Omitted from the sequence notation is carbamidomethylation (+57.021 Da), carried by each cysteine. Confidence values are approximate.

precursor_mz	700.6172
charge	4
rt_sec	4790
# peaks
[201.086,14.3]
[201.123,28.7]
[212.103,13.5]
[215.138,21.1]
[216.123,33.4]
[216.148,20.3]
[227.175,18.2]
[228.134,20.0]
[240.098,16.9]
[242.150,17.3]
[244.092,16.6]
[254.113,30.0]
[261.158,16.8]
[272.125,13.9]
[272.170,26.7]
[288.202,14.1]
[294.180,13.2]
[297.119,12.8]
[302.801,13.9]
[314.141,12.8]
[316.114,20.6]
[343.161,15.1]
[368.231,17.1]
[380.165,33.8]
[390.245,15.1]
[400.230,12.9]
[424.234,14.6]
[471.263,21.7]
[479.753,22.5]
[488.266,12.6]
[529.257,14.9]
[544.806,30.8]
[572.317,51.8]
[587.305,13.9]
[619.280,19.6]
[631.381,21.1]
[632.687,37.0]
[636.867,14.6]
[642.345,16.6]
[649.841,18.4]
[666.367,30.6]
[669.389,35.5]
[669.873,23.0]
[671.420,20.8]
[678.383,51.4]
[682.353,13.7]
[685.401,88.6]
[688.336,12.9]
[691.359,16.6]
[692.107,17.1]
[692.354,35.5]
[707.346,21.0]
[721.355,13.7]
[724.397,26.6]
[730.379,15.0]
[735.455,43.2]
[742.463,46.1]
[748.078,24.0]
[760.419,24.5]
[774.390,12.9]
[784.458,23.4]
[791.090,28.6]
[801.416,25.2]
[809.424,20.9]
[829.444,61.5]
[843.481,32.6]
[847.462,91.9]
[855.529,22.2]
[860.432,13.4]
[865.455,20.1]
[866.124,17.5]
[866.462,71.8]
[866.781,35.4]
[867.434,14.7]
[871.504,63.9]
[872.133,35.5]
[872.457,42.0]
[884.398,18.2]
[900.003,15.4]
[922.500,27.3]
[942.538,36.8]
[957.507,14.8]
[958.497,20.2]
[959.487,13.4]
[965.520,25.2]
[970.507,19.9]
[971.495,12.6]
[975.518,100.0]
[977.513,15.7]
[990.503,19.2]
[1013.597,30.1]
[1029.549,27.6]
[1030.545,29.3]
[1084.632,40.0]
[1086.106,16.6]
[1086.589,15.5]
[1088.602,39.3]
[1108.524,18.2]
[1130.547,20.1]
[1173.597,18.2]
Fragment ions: 254.113 int(AEA-H2O); 272.125 int(AEA); 297.119 b3-NH3; 314.141 b3; 316.114 int(DEA); 390.245 y3; 424.234 y7++; 479.753 y8-NH3++; 488.266 y8++; 544.806 y9++; 631.381 y5; 636.867 y11++; 724.397 y19+++; 748.078 y20+++; 760.419 y6; 791.090 y21+++; 801.416 y14++; 829.444 y22+++; 847.462 y7; 872.133 y23+++; 957.507 y8-H2O; 958.497 y8-NH3; 965.520 y17++; 975.518 y8; 1029.549 y18++; 1086.106 y19++; 1088.602 y9
ID: GQQDEALQSLKEAEALIQSEQLSKR - 0.99
Monoisotopic mass: 2798.4410 Da; Error: -0.5 ppm; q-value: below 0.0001; Order taken from the database: G1-Q2, S9-K11, E12-E14, A15-L16, Q21-L22, S23-R25

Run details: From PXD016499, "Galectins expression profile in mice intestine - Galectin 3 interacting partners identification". The biological material was derived from Mus musculus. Jejunum enterocyte lysates (Triton X-100/NP40); lactose-agarose pull-down with on-bead trypsin/LysC digestion, or Gal3-His Ni-NTA pull-down, SDS-PAGE band, in-gel digestion, StageTip desalting; nanoLC-MS/MS on Q Exactive HF-X or Orbitrap Fusion. Sample conditions: strain: C57BL/6; material: jejunum enterocytes. Protein digestion was performed with trypsin. How were the ions fragmented? By HCD.